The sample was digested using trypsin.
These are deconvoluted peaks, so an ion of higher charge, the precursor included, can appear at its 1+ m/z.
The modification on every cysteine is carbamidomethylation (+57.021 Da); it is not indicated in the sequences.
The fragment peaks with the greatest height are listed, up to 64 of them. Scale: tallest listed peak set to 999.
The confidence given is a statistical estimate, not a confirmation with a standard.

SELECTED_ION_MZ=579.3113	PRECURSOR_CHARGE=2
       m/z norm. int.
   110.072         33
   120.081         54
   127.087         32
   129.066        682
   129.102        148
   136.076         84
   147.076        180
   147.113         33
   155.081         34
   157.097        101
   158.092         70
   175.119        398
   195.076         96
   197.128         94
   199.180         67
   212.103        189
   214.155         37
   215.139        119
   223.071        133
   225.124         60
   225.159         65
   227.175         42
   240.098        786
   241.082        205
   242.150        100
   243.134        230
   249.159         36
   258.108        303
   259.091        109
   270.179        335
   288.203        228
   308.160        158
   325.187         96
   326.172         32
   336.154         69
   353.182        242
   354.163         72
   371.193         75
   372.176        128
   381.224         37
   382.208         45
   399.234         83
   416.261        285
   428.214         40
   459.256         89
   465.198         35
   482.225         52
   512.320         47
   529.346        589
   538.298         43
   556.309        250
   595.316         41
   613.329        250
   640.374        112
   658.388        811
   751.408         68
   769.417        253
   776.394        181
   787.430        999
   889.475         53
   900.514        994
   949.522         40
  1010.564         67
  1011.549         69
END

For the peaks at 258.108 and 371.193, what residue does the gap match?
Subtraction gives 113.085, which matches the residue mass of leucine or isoleucine (L/I) (113.084).

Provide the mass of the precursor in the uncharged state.
1156.608 Da [(m/z − 1.00728) × 2].

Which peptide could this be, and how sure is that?
1. EQLEELQLR | confident

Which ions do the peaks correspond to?
787.430 is y6 | 900.514 is y7 | 658.388 is y5 | 240.098 is b2-H2O | 529.346 is y4 | 175.119 is y1 | 258.108 is b2 | 416.261 is y3 | 769.417 is y6-H2O | 353.182 is b3-H2O | 243.134 is internal-LE | 288.203 is y2 | 241.082 is b2-NH3 | 372.176 is internal-LEE | 215.139 is internal-LE-CO | 640.374 is y5-H2O | 259.091 is internal-EE | 242.150 is internal-QL | 399.234 is y3-NH3 | 371.193 is b3 | 354.163 is b3-NH3 | 158.092 is y1-NH3 | 1011.549 is y8-NH3 | 1010.564 is y8-H2O | 225.124 is internal-LE-H2O | 482.225 is b4-H2O | 512.320 is y4-NH3 | 214.155 is internal-QL-CO

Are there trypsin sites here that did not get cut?
There are none.

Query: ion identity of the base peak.
At m/z 787.430: y6, corresponding to the last 6 residues (EELQLR), charge 1+.

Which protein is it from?
LOW QUALITY PROTEIN: eIF-2-alpha kinase activator GCN1 (LOC118266886, A0A9R0EI93, Spodoptera frugiperda), residues 794 to 802; the same sequence is also encoded elsewhere (other genes: 2).

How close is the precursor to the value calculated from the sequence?
The calculated m/z comes out at 579.3117, for an error of -0.7 ppm.